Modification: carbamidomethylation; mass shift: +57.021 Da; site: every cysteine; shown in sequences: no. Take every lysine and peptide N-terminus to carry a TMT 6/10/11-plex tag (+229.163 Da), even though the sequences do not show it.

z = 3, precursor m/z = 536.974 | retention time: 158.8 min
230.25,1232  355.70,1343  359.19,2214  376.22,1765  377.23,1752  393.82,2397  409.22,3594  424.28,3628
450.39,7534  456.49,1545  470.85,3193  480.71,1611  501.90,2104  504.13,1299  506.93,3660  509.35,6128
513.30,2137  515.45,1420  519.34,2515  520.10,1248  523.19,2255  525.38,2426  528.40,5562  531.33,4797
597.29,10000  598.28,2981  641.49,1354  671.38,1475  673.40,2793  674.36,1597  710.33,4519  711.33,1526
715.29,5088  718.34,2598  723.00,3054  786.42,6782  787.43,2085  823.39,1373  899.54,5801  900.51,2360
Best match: GGITDIIIGMPHR
Estimated confidence: near certain, 99%
Chemical formula: C68[13C]4H122N19[15N]O19S | Theoretical neutral mass: 1607.9020 Da | Intensity explained: 55% | Bonds covered: 6 of 12
Identified fragments: y3 +PHR 409.22, y5 +GM 597.29, y6 +I 710.33, y6++ 355.70, y7 +I 823.39, b5 673.40, b6 +I 786.42, b6++ 393.82, b7 +I 899.54, b7++ 450.39, b8++ +I 506.93, b12++ 718.34, prec-H2O+++ 531.33, y5 iso1 598.28, b5 iso1 674.36, y6 iso1 711.33, b6 iso1 787.43, b7 iso1 900.51

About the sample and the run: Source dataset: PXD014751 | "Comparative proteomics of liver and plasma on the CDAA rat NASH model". Source species: Rattus norvegicus. Sample conditions: strain: Han Wistar (RjHan:WI); time: 12 weeks on diet; diet: CDAA and CSAA animals mixed in one TMT plex. Cleavage enzyme: trypsin. Instrument: Orbitrap Fusion Lumos (fragmentation by CID). Low-resolution MS/MS; allow 0.5 m/z on fragment masses.